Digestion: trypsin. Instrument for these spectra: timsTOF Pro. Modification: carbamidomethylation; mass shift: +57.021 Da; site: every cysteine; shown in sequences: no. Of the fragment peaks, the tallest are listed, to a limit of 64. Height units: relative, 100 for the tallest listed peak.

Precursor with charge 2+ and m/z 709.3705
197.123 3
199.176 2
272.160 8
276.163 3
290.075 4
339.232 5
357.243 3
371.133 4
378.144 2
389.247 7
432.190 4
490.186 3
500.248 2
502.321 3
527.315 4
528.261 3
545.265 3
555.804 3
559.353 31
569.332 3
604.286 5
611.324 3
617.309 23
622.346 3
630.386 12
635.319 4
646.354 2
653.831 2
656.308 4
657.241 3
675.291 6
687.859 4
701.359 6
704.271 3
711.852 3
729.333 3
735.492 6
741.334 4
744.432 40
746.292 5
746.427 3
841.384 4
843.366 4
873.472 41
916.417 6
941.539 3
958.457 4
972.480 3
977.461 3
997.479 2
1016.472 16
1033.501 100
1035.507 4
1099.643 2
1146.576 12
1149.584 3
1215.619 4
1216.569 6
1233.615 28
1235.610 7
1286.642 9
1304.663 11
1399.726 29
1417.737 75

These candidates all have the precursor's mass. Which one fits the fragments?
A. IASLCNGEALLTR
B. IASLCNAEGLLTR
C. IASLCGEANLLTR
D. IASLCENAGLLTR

D: IASLCENAGLLTR. Series b and y, matched ions: 11 for A, 12 for B, 11 for C and 14 for D.

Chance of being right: 99%
Fragment ions:
| m/z | ion |
|---|---|
| 276.163 | y2 +TR |
| 389.247 | y3 +L |
| 502.321 | y4 +L |
| 559.353 | y5 +G |
| 630.386 | y6 +A |
| 744.432 | y7 +N |
| 873.472 | y8 +E |
| 1033.501 | y9 +C |
| 1146.576 | y10 +L |
| 1233.615 | y11 +S |
| 617.309 | y11++ |
| 1304.663 | y12 +A |
| 272.160 | b3 +IAS |
| 545.265 | b5 +LC |
| 916.417 | b9 |
| 1016.472 | y9-NH3 |
| 1215.619 | y11-H2O |
| 1216.569 | y11-NH3 |
| 1286.642 | y12-H2O |
| 656.308 | b6-H2O |
| 841.384 | b8-H2O |
| 1417.737 | precursor |
| 432.190 | int(ASLC) |